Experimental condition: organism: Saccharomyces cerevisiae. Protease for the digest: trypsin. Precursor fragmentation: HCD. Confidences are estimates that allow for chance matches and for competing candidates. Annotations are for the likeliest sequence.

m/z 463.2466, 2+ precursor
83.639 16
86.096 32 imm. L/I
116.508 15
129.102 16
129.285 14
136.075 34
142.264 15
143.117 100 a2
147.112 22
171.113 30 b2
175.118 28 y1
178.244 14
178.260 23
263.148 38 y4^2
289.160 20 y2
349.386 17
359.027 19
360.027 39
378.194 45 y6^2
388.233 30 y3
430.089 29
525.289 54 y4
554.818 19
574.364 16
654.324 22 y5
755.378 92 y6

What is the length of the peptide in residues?
8 residues long.

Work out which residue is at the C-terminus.
It is arginine (R).

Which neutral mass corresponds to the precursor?
924.479 Da, which is the difference m/z − 1.00728 multiplied by 2.

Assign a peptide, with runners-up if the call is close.
GITEHVNR (almost certain)

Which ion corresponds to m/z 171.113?
Peak at m/z 171.113, assigned b2: the first 2 residues (GI), charge 1+.

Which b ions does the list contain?
b2.

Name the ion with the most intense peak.
The annotation at m/z 143.117 is a2, which stands for the first 2 residues (GI), charge 1+, minus CO.

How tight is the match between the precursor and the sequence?
Against the calculated m/z of 463.2461, the error is +1.0 ppm.